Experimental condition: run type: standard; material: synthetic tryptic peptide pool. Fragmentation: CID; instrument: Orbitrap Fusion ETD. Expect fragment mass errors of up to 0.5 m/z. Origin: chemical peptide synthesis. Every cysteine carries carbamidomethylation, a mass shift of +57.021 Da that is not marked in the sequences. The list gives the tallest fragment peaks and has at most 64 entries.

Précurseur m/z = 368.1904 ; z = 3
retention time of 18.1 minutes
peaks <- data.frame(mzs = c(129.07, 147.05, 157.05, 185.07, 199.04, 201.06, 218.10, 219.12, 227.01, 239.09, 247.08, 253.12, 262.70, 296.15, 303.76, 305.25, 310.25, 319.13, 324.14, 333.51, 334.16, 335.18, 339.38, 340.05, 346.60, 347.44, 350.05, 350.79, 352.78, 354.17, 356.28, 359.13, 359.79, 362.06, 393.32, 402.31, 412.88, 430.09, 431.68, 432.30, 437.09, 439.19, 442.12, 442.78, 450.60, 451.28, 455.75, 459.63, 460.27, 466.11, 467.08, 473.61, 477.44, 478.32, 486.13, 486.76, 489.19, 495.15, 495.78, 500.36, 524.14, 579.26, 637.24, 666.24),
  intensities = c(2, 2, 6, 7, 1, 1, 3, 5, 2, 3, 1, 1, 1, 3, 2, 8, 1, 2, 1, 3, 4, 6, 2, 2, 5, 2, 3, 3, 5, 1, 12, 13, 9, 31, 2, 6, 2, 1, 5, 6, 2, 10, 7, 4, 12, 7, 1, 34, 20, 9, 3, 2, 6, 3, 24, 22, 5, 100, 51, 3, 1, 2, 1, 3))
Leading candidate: IADHSLMTSK (99%)
Modified residues: none | Theoretical neutral mass: 1101.5488 Da | Precursor error: +0.5 ppm | Explained intensity: 48% | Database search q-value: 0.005 | Measured neutral mass: 1101.549 Da | Peptide ends: one end was not made by the enzyme | Order not shown by the fragments: S5-L6, T8-K10
Fragment annotation: 157.05 is a2, 185.07 is b2, 335.18 is y3, 362.06 is precursor-H2O^3, 402.31 is y7^2, 450.60 is y8-H2O^2, 459.63 is y8^2, 466.11 is y4, 467.08 is y4 M+1, 486.13 is y9-H2O^2, 495.15 is y9^2, 666.24 is y6